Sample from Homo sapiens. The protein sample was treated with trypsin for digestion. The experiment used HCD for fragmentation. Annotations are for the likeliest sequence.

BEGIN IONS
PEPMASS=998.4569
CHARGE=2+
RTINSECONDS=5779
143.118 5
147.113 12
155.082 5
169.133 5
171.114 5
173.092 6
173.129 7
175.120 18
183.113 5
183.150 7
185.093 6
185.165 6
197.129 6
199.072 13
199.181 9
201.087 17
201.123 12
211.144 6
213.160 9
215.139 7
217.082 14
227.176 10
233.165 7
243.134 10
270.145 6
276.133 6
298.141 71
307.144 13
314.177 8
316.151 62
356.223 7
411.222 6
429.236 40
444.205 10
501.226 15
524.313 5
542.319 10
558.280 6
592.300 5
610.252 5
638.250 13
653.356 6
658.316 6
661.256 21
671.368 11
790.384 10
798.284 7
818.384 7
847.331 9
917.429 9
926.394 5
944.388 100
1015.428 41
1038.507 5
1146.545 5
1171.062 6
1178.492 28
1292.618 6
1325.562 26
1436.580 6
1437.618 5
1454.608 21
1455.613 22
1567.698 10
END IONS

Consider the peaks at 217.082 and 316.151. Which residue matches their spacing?
The interval measures 99.069 and matches valine (V), residue mass 99.068.

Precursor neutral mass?
Neutral mass: 1994.899 Da; formula: (m/z − 1.00728) × 2.

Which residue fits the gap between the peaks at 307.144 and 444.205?
For a gap of 137.061, the match is histidine (H), with residue mass 137.059.

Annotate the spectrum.
147.113 [y(1)]; 307.144 [y(2)]; 444.205 [y(3)]; 501.226 [y(4)]; 661.256 [y(5)]; 847.331 [y(6)]; 944.388 [y(7)]; 1015.428 [y(8)]; 1178.492 [y(9)]; 1325.562 [y(10)]; 1454.608 [y(11)]; 1567.698 [y(12)]; 217.082 [b(2)]; 316.151 [b(3)]; 429.236 [b(4)]; 542.319 [b(5)]; 671.368 [b(6)]; 1436.580 [y(11)-H2O]; 199.072 [b(2)-H2O]; 298.141 [b(3)-H2O]; 411.222 [b(4)-H2O]; 524.313 [b(5)-H2O]; 653.356 [b(6)-H2O]; 173.129 [int. TV-CO]; 183.113 [int. TV-H2O]; 185.165 [int. VL-CO]; 199.181 [int. LL-CO]; 201.123 [int. TV]; 213.160 [int. VL]; 215.139 [int. LE-CO]; 227.176 [int. LL]; 243.134 [int. LE]; 638.250 [int. PWC(+57.02)GH]; 798.284 [int. PWC(+57.02)GHC(+57.02)]; 1455.613 [y(11) iso1]

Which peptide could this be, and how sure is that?
- DTVLLEFYAPWC(+57.02)GHC(+57.02)K | near certain, 99%

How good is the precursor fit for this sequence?
Compared with the calculated m/z (998.4582), the error amounts to -1.3 ppm.

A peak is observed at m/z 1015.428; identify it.
m/z 1015.428: y(8), the last 8 residues (APWCGHCK), charge 1+.

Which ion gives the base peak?
For m/z 944.388, the assignment is y(7): the last 7 residues (PWCGHCK), charge 1+.

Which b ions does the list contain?
b2, b3, b4, b5 and b6.